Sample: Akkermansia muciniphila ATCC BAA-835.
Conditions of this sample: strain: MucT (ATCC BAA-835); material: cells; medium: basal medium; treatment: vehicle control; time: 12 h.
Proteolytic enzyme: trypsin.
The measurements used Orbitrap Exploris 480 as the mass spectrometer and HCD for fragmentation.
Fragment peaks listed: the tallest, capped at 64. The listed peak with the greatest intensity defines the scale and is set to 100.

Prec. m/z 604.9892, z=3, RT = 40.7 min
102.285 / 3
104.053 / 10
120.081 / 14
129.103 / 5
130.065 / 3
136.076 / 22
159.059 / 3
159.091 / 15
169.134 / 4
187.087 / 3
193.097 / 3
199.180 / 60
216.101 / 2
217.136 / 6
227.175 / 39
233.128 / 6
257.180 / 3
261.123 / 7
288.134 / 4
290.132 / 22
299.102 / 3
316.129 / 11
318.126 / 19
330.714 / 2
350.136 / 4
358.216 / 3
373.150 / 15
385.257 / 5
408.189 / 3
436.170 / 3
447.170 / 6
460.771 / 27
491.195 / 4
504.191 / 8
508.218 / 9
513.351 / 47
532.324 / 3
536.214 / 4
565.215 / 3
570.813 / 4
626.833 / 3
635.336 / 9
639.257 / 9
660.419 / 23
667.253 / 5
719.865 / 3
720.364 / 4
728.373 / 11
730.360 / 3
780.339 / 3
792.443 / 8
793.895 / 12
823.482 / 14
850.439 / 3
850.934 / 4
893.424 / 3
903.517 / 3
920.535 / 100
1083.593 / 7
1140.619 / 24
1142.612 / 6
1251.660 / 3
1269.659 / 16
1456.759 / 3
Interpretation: ILMWEGYPYFPLRK
Match confidence: high, 99%
Modified residues: none; Calculated mass: 1811.9433 Da; Error: +1.4 ppm; Intensity explained: 86%; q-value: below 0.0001; Residues whose order the peaks leave open: P11-K14
Identified fragments: imm(M) at 104.053; imm(F) at 120.081; y1-18 at 129.103; imm(Y) at 136.076; imm(W) at 159.091; a2 at 199.180; b2 at 227.175; internal YP-28 at 233.128; y4^2 at 257.180; internal YP at 261.123; internal WE-28 at 288.134; internal MW-28 at 290.132; internal WE at 316.129; internal MW at 318.126; y5^2 at 330.714; internal EGY at 350.136; b3 at 358.216; internal WEG at 373.150; internal PYF at 408.189; internal MWE at 447.170; y7^2 at 460.771; internal MWEG at 504.191; y4 at 513.351; internal WEGY at 536.214; y9^2 at 570.813; y10^2 at 635.336; y5 at 660.419; y11-17^2 at 719.865; y11-17^2 M+1 at 720.364; y11^2 at 728.373; b6 at 730.360; y12^2 at 793.895; y6 at 823.482; y13^2 at 850.439; y13^2 M+1 at 850.934; b7 at 893.424; y7 at 920.535; y8 at 1083.593; y9 at 1140.619; y10-18 at 1251.660; y10 at 1269.659